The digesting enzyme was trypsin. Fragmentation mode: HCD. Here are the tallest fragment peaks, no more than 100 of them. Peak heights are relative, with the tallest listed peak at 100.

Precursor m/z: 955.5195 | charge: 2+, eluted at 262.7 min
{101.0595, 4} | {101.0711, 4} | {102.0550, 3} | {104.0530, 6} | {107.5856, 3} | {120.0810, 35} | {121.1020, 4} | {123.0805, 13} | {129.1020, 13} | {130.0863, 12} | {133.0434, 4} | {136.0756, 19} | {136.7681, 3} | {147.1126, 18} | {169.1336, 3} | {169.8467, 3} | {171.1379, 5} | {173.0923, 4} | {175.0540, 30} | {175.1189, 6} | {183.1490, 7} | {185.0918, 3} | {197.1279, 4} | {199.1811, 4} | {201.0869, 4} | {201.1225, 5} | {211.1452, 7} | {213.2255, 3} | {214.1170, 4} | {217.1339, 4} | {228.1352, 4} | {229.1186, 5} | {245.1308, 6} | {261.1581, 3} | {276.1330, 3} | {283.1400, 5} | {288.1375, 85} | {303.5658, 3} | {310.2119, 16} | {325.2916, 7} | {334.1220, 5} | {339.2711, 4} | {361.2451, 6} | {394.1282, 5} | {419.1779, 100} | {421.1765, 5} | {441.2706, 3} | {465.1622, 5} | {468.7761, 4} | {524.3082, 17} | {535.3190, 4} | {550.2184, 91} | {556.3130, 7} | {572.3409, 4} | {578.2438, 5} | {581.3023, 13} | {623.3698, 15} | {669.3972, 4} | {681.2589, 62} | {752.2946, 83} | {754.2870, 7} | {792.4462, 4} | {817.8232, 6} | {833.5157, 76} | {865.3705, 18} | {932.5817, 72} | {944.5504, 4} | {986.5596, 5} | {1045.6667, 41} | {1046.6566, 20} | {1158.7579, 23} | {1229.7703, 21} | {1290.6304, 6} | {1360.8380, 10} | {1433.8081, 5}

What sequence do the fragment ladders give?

For the precursor at m/z 955.5195 in charge state 2+, the neutral mass is 1909.024 Da.

y series | from C-terminus | start H2O + H+ (19.018):
y1 147.1126: +128.0948 = K
y3 361.2451: +214.1325 = a gap that may be L/I + T (this step gives no order)
y4 524.3082: +163.0631 = Y
y5 623.3698: +99.0616 = V
y7 833.5157: +210.1459 = a gap that may be L/I + P (this step gives no order)
y8 932.5817: +99.0660 = V
y9 1045.6667: +113.0850 = L/I
y10 1158.7579: +113.0912 = L/I
y12 1360.8380: +202.0801 = a gap that may be A + M, or T + T (this step gives no order)
End of the y ladder to MH+: 549.19 = a gap of unknown composition

For the b series, read from the N-terminus and start from a proton (1.007):
b ion 175.0540: +174.0467 = possibly S + S
b ion 288.1375: +113.0835 = L/I
b ion 419.1779: +131.0404 = M
b ion 550.2184: +131.0405 = M
b ion 681.2589: +131.0405 = M
b ion 752.2946: +71.0357 = A
b ion 865.3705: +113.0759 = L/I

What the steps support is [174.0467 Da]LMMMALLV[210.1459 Da]VY[214.1325 Da]K; they leave the rest open. Mass does not tell L from I, so L stands for either.

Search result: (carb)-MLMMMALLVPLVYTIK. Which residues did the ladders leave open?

Gap 174.0467 -> (carb)-M (174.046)
Gap 210.1459 -> PL (210.137)
Gap 214.1325 -> TI (214.132)
Whole peptide: calculated 1909.031 Da, measured 1909.024.

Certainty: 90%
Fragment ions: 104.0530 imm. M; 129.1020 y1-H2O; 130.0863 y1-NH3; 136.0756 imm. Y; 147.1126 y1; 169.1336 internal VP-CO; 175.0540 b1; 183.1490 internal PL-CO; 197.1279 internal VP; 211.1452 internal PL; 245.1308 internal LM; 288.1375 b2; 310.2119 internal LVP; 361.2451 y3; 394.1282 internal MMM; 419.1779 b3; 465.1622 internal MMMA; 524.3082 y4; 550.2184 b4; 623.3698 y5; 681.2589 b5; 752.2946 b6; 833.5157 y7; 865.3705 b7; 932.5817 y8; 1045.6667 y9; 1158.7579 y10; 1360.8380 y12